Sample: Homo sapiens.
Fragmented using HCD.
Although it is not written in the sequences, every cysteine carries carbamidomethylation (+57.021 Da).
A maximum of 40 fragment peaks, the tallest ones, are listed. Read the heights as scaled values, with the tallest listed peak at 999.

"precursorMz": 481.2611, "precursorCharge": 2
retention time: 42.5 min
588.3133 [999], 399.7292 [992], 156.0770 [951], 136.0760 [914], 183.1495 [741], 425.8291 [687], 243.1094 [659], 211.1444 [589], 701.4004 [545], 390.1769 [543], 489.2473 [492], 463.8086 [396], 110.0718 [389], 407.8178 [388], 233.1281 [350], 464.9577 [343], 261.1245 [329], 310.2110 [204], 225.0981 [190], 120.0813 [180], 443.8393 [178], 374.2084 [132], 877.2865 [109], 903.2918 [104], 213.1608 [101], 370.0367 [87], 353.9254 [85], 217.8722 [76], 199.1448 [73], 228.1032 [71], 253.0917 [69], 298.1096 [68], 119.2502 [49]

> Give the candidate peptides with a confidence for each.
- YPLVVFSH, very high, 99%

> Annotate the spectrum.
156.0770 [y1]; 243.1094 [y2]; 390.1769 [y3]; 489.2473 [y4]; 588.3133 [y5]; 701.4004 [y6]; 399.7292 [y7(2+)]; 261.1245 [b2]; 374.2084 [b3]; 225.0981 [y2-H2O]; 233.1281 [a2]; 183.1495 [internal PL-CO]; 199.1448 [internal VV]; 211.1444 [internal PL]; 213.1608 [internal LV]; 310.2110 [internal PLV]; 110.0718 [imm H]; 120.0813 [imm F]; 136.0760 [imm Y]

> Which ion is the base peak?
The signal at m/z 588.3133 corresponds to y5, namely the last 5 residues (VVFSH), charge 1+.